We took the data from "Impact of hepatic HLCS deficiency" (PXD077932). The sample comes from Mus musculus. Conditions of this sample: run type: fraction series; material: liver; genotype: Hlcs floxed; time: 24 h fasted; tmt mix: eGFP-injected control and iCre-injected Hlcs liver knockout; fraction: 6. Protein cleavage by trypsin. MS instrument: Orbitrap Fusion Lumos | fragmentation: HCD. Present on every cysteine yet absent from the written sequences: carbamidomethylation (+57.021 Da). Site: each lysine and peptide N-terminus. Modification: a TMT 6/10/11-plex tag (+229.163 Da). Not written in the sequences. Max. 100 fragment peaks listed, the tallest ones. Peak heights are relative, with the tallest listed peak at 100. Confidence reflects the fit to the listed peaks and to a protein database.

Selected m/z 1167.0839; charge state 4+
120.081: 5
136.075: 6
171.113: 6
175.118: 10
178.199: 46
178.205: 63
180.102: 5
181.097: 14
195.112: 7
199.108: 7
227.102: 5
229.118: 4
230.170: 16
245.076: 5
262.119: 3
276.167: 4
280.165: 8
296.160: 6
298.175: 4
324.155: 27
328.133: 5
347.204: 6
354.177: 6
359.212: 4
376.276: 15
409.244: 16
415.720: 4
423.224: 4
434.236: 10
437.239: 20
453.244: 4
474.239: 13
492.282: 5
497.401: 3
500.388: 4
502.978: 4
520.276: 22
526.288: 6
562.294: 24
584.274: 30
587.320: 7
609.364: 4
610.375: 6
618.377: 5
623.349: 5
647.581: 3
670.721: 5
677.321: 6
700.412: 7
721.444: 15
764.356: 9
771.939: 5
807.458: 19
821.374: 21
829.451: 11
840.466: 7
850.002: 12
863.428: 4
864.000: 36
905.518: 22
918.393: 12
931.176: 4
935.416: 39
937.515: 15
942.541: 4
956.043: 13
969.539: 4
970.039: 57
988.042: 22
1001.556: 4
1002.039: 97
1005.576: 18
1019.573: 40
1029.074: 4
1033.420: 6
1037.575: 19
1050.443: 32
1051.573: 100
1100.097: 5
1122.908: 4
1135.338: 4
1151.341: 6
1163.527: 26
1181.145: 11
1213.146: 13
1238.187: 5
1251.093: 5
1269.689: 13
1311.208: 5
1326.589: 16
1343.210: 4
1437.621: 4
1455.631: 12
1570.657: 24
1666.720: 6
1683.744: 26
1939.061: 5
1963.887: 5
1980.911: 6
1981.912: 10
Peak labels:
  1051.573 b_16++
  1002.039 b_15++
  935.416 y_9+
  864.000 b_13++
  1050.443 y_10+
  584.274 int. PPEIM[Oxidation]
  324.155 int. PPE
  1163.527 y_11+
  1683.744 y_15+
  1570.657 y_14+
  562.294 y_5+
  821.374 y_8+
  437.239 int. PPEI
  807.458 b_12++
  1326.589 y_12+
  230.170 whole tag
  937.515 b_14++
  181.097 int. PT-H2O
  1213.146 b_19++
  474.239 b_2+
  1269.689 b_20++
  1455.631 y_13+
  918.393 y_9-NH3+
  829.451 b_5+
  1981.912 y_18+ isotope
  434.236 y_4+
  175.118 y_1+
  764.356 y_7+
  280.165 int. PTV-H2O
  700.412 b_4+
  587.320 b_3+
  199.108 int. PT
  195.112 int. PP
  136.075 Y immonium
  1666.720 y_15-NH3+
  1033.420 y_10-NH3+
  526.288 int. PTVID
  677.321 y_6+
  1980.911 y_18+
  347.204 y_3+
  171.113 int. PT-CO
  227.102 int. PE
  1939.061 b_15-CH4SO+
  771.939 b_11++
  1963.887 y_18-NH3+
  245.076 int. DE
  1100.097 b_17++
  120.081 F immonium
  298.175 int. PTV
  1437.621 y_13-H2O+
  1343.210 b_21++
  942.541 b_6+
  229.118 int. DL
  359.212 b_1+
  276.167 y_2+
  423.224 int. EVPP
Best hit: EDLLEISRPFLAIM[Oxidation]EVPPEIM[Oxidation]PTVIDEYLDNGSDQSATR
Certainty: firm
Modified residues: oxidation on M14 and oxidation on M21; Monoisotopic mass: 4664.3080 Da; Precursor error: -0.3 ppm; Bond coverage: 31 of 38; Stretches of unproven order: S7-L11, P18-E19, P22-V24